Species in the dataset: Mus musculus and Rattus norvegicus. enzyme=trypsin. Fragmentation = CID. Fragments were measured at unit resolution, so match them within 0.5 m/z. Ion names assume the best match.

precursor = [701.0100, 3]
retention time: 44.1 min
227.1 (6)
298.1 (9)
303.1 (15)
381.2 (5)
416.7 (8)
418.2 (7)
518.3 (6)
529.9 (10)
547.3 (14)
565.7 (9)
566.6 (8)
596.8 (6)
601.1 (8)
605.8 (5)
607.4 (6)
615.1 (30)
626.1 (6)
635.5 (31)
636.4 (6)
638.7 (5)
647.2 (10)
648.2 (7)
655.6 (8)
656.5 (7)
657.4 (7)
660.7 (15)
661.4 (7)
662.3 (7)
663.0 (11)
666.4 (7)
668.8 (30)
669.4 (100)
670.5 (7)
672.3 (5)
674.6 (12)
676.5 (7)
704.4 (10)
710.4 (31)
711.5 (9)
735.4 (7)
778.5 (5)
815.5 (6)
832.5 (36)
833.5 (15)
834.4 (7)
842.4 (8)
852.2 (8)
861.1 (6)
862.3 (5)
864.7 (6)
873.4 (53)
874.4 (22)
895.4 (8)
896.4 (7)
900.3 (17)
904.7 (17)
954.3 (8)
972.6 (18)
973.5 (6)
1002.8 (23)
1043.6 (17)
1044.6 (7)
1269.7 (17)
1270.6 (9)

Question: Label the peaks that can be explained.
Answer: 303.1 y3, 381.2 b4, 416.7 b7^2, 418.2 y4, 518.3 b5, 529.9 b9^2, 547.3 y5, 565.7 b10^2, 605.8 b11-H2O^2, 615.1 b11^2, 635.5 y11^2, 668.8 y17^3, 704.4 b6, 710.4 y6, 711.5 y6 13C, 815.5 b7-NH3, 832.5 b7, 833.5 b7 13C, 842.4 b14^2, 852.2 y14-H2O^2, 861.1 y14^2, 873.4 y7, 874.4 y7 13C, 900.3 b15^2, 904.7 y15^2, 972.6 y8, 973.5 y8 13C, 1002.8 y17^2, 1043.6 y9, 1044.6 y9 13C, 1269.7 y11, 1270.6 y11 13C

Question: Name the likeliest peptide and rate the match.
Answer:
1. PPVSHWKPEAVYYEDGAR, probability 0.99

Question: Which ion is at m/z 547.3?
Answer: m/z 547.3 is y5: the last 5 residues (EDGAR), charge 1+.